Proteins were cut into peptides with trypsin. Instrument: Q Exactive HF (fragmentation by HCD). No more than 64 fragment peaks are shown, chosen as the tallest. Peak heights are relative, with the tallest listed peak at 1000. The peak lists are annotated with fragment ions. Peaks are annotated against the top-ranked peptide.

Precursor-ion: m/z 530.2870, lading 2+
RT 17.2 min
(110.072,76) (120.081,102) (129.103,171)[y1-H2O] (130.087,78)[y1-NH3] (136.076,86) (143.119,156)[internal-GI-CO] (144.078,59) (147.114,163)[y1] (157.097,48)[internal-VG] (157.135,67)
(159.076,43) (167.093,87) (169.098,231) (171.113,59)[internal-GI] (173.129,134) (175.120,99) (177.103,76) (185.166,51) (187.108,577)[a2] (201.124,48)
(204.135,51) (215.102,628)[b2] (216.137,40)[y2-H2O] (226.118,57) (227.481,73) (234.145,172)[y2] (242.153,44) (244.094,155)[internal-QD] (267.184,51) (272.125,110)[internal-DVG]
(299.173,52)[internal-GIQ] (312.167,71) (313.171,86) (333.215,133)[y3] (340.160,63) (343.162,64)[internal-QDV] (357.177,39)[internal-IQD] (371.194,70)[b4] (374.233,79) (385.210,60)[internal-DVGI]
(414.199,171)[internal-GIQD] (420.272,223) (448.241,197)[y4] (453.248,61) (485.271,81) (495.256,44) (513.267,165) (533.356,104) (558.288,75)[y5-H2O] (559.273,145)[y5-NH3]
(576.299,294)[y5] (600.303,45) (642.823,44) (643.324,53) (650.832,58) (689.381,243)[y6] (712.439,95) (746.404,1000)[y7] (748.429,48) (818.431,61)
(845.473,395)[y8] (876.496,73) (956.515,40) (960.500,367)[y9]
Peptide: VDVGIQDVSK
Confidence in the match: confident
Could also be: none in contention
Mods: none
Share of listed intensity explained: 66%
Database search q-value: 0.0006